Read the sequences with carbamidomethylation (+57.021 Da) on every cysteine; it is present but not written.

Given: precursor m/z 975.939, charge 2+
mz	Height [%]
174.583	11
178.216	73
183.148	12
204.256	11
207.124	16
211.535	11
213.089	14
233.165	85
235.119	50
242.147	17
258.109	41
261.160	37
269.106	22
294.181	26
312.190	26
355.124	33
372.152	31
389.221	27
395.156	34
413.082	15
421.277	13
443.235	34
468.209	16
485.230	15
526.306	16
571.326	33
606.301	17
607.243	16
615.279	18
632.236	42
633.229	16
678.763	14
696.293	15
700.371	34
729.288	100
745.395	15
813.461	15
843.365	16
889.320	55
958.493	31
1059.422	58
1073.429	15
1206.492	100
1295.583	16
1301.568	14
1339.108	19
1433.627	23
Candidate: FIQENIFGICPHMTED - 99%
Elemental formula: C86H127N21O27S2
Monoisotopic mass: 1949.8652 Da
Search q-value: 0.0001
From protein: Protein disulfide-isomerase A3 (PDIA3, P30101)
Location: 235-250
Protein's organism: Homo sapiens
Order taken from the database: F1-I2, N5-I6, G8-I9, H12-D16
Matched peaks: 207.124 [int PH-CO], 233.165 [a2], 235.119 [int PH], 258.109 [int QE], 261.160 [b2], 269.106 [int HM], 372.152 [int QEN], 389.221 [b3], 615.279 [b5-NH3], 632.236 [y5], 729.288 [y6], 745.395 [b6], 889.320 [y7], 1059.422 [y9], 1206.492 [y10], 1301.568 [y11-H2O], 1433.627 [y12]

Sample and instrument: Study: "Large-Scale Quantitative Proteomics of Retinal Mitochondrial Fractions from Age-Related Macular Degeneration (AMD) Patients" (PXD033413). Source organism: Homo sapiens. Protein cleavage by trypsin. For these measurements the instrument was Orbitrap Fusion Lumos.